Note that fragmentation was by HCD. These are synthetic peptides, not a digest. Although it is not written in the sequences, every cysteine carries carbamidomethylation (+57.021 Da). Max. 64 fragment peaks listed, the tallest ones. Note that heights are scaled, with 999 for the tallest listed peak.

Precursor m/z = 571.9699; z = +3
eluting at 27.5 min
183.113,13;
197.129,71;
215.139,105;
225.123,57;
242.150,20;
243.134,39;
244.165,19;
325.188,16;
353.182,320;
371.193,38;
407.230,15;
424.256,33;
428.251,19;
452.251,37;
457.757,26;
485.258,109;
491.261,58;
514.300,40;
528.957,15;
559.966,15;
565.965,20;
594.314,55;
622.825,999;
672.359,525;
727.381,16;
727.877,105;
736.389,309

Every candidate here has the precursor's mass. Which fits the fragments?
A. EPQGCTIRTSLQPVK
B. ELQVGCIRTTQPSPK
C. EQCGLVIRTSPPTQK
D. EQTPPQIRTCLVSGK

Pick B, ELQVGCIRTTQPSPK. Compare the matched b and y ions: 0 for A, 10 for B, 2 for C and 0 for D.

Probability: 0.99
Identified fragments:
a2+: 215.139
b2-H2O+: 225.123
int(LQ): 242.150
b2+: 243.134
y2+: 244.165
b3-H2O+: 353.182
b3+: 371.193
y4+: 428.251
b4-H2O+: 452.251
y8++: 457.757
y13+++: 491.261
y9++: 514.300
y14+++: 528.957
precursor-H2O+++: 565.965
y10++: 594.314
y11++: 622.825
y12++: 672.359
y13-H2O++: 727.381
y13-NH3++: 727.877
y13++: 736.389